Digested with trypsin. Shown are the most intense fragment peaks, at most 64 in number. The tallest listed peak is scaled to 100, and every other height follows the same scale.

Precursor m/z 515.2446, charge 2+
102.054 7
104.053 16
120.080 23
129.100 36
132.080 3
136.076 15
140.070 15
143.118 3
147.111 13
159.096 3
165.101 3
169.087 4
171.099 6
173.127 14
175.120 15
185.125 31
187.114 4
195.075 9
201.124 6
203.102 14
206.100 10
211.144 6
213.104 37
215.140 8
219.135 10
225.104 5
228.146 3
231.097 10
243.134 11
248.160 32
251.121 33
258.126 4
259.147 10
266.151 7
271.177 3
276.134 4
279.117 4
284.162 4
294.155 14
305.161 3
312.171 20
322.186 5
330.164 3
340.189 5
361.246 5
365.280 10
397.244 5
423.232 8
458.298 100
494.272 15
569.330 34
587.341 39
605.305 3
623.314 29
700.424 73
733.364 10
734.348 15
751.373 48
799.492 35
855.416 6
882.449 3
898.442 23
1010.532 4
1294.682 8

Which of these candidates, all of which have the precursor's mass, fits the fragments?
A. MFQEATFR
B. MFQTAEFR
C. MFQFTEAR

A, which is MFQEATFR.

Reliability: 0.99
Labelled peaks:
175.12 y1
322.19 y2
423.23 y3
494.27 y4
623.31 y5
751.37 y6
898.44 y7
279.12 b2
305.16 y2-NH3
605.31 y5-H2O
733.36 y6-H2O
734.35 y6-NH3
251.12 a2
102.05 imm(E)
104.05 imm(M)
120.08 imm(F)